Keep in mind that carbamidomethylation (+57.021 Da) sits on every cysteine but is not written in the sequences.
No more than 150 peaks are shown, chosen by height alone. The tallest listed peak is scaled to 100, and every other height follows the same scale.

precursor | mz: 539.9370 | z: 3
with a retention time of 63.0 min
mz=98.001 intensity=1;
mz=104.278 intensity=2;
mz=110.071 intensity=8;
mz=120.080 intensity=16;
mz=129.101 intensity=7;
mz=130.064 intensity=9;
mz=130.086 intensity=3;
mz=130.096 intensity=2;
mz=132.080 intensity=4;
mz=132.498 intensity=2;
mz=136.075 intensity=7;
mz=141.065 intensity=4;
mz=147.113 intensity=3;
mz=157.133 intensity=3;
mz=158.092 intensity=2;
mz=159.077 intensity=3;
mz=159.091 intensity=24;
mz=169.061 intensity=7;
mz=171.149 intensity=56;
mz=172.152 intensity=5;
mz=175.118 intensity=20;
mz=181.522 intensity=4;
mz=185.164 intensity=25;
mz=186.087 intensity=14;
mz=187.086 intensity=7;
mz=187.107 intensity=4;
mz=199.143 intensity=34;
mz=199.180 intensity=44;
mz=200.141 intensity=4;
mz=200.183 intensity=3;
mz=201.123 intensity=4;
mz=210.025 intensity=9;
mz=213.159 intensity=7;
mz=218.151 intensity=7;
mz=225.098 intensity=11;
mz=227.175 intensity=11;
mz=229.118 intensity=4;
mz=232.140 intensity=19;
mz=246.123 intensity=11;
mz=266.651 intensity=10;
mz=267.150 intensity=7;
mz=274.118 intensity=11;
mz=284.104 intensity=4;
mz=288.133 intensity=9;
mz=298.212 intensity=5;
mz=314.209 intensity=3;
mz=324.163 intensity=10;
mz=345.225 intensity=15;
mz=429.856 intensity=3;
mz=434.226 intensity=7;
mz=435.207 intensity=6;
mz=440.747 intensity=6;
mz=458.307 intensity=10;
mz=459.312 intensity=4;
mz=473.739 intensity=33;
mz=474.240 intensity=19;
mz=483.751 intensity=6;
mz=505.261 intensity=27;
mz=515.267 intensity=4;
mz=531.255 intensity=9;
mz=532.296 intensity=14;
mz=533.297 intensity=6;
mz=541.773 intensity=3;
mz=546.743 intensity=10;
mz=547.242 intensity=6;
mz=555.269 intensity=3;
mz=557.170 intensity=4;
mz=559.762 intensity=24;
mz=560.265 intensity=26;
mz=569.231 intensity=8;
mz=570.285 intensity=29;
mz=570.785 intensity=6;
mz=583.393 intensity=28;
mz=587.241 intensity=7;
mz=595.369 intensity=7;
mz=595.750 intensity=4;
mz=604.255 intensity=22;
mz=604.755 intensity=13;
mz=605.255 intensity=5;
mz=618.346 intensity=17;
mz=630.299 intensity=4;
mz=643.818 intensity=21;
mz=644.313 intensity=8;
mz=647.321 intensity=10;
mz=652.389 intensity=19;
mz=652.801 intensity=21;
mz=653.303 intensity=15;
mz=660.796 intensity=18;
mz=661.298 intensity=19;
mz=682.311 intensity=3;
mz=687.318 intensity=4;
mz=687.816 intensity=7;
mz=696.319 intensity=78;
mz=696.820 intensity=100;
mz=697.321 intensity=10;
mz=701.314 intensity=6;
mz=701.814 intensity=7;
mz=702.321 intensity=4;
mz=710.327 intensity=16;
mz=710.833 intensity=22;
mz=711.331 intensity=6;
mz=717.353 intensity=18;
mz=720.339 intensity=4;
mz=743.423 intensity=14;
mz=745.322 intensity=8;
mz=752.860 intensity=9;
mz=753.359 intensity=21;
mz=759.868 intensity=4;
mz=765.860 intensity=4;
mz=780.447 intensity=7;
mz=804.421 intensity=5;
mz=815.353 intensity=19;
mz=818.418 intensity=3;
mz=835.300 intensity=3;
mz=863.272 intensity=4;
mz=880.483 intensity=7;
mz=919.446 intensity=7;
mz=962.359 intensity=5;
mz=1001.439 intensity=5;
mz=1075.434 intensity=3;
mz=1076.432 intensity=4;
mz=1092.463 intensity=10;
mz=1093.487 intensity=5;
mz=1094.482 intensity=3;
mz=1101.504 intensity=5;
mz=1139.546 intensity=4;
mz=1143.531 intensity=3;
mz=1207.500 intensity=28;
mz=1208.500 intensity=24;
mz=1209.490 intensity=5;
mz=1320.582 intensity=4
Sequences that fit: {"LLSWGDAIDDGSGRR": "99%"}
Formula: C68H108N22O24
Precursor mass error: -0.9 ppm
Bonds covered: 10 of 14
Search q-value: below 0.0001
Source protein: RNA recognition motif-containing protein (TGME49_215230, S8EST1)
Protein positions: 544-558
Species: Toxoplasma gondii
Interpreted peaks: 175.118 y1 | 532.296 y5 | 266.651 y5^2 | 647.321 y6 | 324.163 y6^2 | 473.739 y9^2 | 531.255 y10^2 | 559.762 y11^2 | 652.801 y12^2 | 696.319 y13^2 | 752.860 y14^2 | 227.175 b2 | 314.209 b3 | 1143.531 b11 | 158.092 y1-NH3 | 515.267 y5-NH3 | 630.299 y6-NH3 | 745.322 y7-NH3 | 687.318 y13-H2O^2 | 199.180 a2 | 159.091 immonium W | 200.183 a2 isotope | 267.150 y5^2 isotope | 474.240 y9^2 isotope | 533.297 y5 isotope | 560.265 y11^2 isotope | 653.303 y12^2 isotope | 696.820 y13^2 isotope | 697.321 y13^2 2nd isotope

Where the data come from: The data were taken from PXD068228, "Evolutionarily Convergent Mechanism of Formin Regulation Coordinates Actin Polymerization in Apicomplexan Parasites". In terms of species, the sample is from Toxoplasma gondii ME49. Proteolysis: trypsin. The spectra were recorded on Orbitrap Eclipse.